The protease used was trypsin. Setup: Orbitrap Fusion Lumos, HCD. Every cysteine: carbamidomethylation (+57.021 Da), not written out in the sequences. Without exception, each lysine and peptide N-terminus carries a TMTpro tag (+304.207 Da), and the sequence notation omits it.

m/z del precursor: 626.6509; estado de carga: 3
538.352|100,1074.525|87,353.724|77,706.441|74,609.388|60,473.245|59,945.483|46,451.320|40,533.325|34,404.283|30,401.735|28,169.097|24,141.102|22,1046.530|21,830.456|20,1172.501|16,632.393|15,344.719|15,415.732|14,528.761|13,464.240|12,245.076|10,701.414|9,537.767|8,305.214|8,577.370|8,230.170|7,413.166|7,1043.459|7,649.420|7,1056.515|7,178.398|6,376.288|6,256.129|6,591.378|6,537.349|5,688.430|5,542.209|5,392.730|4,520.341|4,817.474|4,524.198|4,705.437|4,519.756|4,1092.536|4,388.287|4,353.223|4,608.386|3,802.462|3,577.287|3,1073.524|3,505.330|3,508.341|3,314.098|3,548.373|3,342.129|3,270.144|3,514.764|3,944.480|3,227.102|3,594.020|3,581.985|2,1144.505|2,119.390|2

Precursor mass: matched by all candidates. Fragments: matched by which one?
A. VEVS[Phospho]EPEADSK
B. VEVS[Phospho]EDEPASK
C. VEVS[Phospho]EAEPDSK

VEVS[Phospho]EDEPASK, option B.

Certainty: 99%
Annotated peaks:
- internal-PA-CO, 141.102
- internal-PA, 169.097
- internal-EP, 227.102
- internal-ED, 245.076
- internal-PAS, 256.129
- cleaved tag, 305.214
- internal-DEP, 342.129
- y4-H2O++, 344.719
- y4++, 353.724
- a1, 376.288
- b1, 404.283
- internal-DEPA, 413.166
- y1, 451.320
- a2, 505.330
- y2-H2O, 520.341
- b2, 533.325
- y2, 538.352
- y3-H2O, 591.378
- y3, 609.388
- b3, 632.393
- y4-H2O, 688.430
- b4-H3PO4, 701.414
- y4, 706.441
- y5-H2O, 817.474
- b5-H3PO4, 830.456
- b6-H3PO4, 945.483
- b6, 1043.459
- b7-H3PO4, 1074.525
- a7, 1144.505
- b7, 1172.501